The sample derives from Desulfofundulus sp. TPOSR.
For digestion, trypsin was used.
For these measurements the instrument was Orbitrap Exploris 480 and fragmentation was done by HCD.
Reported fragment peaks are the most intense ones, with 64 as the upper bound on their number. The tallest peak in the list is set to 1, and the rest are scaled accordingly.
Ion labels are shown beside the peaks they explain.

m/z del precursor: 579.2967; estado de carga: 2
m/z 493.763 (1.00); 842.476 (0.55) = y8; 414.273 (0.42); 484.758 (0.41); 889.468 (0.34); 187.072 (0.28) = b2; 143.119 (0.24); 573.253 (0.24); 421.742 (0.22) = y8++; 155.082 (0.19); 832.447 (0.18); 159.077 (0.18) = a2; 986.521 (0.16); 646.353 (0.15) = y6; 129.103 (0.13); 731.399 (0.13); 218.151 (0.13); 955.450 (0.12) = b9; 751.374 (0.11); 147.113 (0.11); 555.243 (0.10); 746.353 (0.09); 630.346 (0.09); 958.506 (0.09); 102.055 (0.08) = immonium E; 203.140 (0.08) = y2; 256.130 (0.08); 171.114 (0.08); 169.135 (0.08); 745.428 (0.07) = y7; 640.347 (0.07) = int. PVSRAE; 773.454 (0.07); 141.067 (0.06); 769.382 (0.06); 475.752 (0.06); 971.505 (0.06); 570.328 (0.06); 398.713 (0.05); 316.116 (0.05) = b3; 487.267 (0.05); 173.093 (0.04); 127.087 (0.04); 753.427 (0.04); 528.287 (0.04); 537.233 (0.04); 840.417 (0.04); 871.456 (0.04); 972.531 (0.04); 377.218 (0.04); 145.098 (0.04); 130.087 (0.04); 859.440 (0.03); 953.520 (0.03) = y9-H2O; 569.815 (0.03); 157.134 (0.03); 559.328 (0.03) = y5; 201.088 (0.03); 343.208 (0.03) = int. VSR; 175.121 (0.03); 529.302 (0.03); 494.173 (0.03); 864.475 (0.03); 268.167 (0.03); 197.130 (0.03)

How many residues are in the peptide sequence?
It contains 11 residues.

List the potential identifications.
GEEPVSRAELA
Confidence: 0.99

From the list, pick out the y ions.
y2, y5, y6, y7 and y8.

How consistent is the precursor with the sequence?
Theoretical m/z 579.2935; mass error +5.6 ppm.